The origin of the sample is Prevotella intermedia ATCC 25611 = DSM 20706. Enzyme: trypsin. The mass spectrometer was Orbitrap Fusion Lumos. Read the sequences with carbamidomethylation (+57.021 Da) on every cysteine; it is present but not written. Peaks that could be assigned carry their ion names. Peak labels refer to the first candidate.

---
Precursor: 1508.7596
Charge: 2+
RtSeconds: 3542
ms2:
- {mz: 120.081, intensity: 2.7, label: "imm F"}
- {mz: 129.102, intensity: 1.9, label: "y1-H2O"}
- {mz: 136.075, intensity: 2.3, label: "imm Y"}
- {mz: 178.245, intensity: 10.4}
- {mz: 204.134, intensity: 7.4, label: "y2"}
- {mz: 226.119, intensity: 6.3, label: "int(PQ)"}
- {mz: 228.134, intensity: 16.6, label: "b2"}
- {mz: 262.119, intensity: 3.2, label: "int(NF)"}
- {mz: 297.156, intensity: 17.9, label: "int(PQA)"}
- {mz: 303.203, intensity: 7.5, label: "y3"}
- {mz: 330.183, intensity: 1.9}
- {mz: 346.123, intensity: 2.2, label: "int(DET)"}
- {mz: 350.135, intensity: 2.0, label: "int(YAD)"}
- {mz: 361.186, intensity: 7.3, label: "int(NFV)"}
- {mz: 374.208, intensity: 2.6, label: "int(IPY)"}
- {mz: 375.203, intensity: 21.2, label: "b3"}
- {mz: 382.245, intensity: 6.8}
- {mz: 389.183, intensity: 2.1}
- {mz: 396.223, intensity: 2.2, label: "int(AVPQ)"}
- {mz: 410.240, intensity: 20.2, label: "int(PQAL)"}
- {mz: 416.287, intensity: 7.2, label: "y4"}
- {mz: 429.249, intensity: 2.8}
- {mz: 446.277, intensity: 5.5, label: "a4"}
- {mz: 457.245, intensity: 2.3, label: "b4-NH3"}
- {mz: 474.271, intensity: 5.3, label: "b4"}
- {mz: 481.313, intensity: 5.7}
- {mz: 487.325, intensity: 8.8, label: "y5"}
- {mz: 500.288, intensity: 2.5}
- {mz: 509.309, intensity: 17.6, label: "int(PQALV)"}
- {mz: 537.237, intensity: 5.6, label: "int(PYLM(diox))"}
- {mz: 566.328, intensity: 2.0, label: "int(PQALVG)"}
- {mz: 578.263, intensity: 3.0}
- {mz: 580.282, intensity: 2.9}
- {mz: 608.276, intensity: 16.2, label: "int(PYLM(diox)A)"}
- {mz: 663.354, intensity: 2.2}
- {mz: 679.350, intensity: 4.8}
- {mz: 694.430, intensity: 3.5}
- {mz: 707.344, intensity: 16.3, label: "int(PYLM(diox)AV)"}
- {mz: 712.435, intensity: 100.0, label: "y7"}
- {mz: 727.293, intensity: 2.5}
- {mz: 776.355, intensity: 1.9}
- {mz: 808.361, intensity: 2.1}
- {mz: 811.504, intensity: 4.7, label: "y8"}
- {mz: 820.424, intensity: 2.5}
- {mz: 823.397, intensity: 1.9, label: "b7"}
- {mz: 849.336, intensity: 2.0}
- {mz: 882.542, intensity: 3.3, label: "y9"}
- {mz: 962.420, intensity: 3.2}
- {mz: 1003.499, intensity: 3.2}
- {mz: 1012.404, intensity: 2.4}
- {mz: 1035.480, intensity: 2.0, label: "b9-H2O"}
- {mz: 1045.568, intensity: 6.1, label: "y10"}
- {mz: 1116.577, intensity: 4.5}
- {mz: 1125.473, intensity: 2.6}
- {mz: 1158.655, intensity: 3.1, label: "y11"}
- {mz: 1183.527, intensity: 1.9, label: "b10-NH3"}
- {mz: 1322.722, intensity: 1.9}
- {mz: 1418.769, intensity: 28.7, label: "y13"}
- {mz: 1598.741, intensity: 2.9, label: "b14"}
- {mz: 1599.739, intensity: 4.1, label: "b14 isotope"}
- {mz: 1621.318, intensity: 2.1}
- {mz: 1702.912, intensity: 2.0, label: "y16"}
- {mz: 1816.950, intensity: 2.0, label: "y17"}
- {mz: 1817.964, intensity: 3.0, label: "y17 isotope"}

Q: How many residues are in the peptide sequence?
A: 27 amino acid residues.

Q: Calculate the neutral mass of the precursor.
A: A neutral mass of 3015.505 Da follows from (m/z − 1.00728) × 2.

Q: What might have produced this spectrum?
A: LNFVYADETFNGNIPYLM(diox)AVPQALVGK
Chance of being right: 90%
Could also be: -

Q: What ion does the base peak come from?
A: m/z 712.435 = y7; the last 7 residues (PQALVGK), charge 1+.